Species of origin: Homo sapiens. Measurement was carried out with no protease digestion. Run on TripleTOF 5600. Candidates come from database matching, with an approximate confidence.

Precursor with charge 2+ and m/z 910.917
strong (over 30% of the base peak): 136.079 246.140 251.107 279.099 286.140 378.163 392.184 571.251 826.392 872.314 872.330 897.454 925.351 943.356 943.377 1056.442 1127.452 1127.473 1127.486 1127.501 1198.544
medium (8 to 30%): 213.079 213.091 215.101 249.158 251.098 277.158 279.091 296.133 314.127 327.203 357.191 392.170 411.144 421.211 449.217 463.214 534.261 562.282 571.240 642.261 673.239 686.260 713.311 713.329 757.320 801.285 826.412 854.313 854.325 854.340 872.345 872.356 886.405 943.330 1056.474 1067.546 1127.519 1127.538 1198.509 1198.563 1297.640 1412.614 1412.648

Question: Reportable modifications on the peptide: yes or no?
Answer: No.

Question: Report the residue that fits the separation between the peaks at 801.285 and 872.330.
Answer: The two peaks differ by 71.045; this matches alanine (A), residue mass 71.037.

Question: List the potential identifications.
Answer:
  DDPDTEQAALAAVDYIN: 99%

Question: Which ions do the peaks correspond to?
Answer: 246.14 is y2 +IN, 673.24 is b6, 801.29 is b7 +Q, 872.33 is b8 +A, 943.36 is b9 +A, 1056.44 is b10 +L, 1127.49 is b11 +A, 1198.51 is b12 +A, 1412.61 is b14 +VD, 392.18 is y3-NH3, 854.31 is b8-H2O, 925.35 is b9-H2O, 286.14 is int(AVD), 327.20 is int(AALA), 378.16 is int(VDY)

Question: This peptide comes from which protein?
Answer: Alpha-2-HS-glycoprotein (AHSG, P12763, Bos taurus), residues 33 to 49.

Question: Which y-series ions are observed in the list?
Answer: y2.

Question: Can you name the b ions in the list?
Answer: b6, b7, b8, b9, b10, b11, b12 and b14.